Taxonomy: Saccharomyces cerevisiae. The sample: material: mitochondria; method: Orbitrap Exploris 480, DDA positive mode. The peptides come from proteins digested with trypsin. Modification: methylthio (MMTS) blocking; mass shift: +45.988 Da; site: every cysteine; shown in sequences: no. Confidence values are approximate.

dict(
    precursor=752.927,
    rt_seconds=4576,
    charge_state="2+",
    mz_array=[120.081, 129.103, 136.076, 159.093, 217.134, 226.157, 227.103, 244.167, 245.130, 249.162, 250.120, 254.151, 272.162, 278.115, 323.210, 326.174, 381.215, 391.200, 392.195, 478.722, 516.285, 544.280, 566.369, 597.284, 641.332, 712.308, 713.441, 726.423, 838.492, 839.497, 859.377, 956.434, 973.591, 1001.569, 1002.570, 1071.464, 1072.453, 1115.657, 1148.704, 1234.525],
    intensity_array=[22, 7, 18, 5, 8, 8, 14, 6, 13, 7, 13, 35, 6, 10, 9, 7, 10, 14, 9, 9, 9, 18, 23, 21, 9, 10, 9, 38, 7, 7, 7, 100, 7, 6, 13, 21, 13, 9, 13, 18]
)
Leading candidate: NYLIGVLNQIETK
ID confidence: probable, 90%
Formula: C68H113N17O21; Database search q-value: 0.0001; Species: Saccharomyces cerevisiae
Fragment matches: 129.103 = y1-H2O | 136.076 = Imm-Y | 250.120 = a2 | 278.115 = b2 | 391.200 = b3 | 544.280 = b5-NH3 | 1001.569 = y9